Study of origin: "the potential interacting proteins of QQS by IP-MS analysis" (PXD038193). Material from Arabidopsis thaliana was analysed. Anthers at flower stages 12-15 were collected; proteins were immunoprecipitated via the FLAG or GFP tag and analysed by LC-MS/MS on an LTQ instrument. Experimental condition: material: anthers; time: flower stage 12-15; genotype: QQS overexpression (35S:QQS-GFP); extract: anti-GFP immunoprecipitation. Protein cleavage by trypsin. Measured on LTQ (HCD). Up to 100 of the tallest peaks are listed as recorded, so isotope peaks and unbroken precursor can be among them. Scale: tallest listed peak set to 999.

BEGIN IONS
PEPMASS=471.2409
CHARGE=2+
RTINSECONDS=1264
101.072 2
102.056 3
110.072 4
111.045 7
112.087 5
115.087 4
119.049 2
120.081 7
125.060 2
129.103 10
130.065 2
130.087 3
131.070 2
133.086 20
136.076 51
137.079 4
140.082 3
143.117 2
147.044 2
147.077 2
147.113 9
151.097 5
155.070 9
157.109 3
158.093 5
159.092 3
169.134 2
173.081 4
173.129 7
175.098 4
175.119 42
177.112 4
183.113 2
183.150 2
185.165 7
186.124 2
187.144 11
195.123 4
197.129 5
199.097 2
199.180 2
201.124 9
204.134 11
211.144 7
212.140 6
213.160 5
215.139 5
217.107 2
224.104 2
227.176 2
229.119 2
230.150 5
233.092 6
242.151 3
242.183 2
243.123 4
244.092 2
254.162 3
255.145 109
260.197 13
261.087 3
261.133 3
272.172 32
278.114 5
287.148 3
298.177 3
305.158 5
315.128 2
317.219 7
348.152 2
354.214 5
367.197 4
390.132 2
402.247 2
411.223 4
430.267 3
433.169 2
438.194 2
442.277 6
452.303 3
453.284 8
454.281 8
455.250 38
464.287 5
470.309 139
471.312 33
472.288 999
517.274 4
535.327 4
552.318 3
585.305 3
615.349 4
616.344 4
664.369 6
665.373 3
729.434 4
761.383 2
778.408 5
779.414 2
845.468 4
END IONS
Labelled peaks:
102.056: E immonium
120.081: F immonium
129.103: y1-H2O
130.087: y1-NH3
136.076: Y immonium
137.079: Y immonium 13C
147.113: y1
186.124: y2-H2O
204.134: y2
261.087: b2-NH3
278.114: b2
317.219: y3
390.132: b3-NH3
464.287: y4
535.327: y5
664.369: y6
665.373: y6 13C
761.383: y7-NH3
778.408: y7
779.414: y7 13C
Putative IDs:
1. YNEAFLGK - 0.99
Mods: none
Calculated monoisotopic mass: 940.4654 Da
Mass error: +1.9 ppm
Source protein: OVARIAN TUMOR DOMAIN-containing deubiquitinating enzyme 2 (OTU2, Q9LPT6)
Species: Arabidopsis thaliana
Precursor neutral mass: 940.467 Da
Residues whose order the peaks leave open: none